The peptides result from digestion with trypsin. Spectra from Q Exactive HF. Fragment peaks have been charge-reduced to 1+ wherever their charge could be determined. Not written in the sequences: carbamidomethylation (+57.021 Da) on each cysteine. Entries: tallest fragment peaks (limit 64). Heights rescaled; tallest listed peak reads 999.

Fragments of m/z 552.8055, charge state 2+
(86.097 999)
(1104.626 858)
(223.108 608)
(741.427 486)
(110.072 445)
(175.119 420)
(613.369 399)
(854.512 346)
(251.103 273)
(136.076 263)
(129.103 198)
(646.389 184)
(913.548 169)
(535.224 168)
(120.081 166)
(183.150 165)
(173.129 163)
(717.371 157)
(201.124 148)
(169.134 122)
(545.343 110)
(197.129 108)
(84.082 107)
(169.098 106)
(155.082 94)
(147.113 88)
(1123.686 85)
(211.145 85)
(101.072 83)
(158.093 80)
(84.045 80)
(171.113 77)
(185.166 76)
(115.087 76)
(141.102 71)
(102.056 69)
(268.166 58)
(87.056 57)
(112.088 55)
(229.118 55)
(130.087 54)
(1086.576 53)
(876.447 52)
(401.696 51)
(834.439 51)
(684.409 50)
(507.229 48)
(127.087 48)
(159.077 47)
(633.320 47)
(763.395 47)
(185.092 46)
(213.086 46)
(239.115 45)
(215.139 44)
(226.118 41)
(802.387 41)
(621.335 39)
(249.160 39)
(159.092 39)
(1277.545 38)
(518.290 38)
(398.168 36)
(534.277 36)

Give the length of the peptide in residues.
Length: 10 residues.

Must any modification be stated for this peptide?
None.

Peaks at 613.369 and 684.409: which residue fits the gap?
Between the peaks lies a gap of 71.040, matching alanine (A), for which the residue mass is 71.037.

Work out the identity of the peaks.
175.119: y(1) +R | 613.369: y(5) | 684.409: y(6) +A | 741.427: y(7) +G | 854.512: y(8) +L | 251.103: b(2) +SY | 158.093: y(1)-NH3 | 223.108: a(2) | 141.102: internal AP-CO | 169.098: internal AP | 171.113: internal LG | 183.150: internal PL-CO | 201.124: internal ID-CO | 211.145: internal PL | 226.118: internal GAP | 229.118: internal ID | 86.097: imm L/I | 112.088: imm R-NH3 | 136.076: imm Y

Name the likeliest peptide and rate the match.
SYLGAPLIDR [0.99]

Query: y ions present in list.
y1, y5, y6, y7 and y8.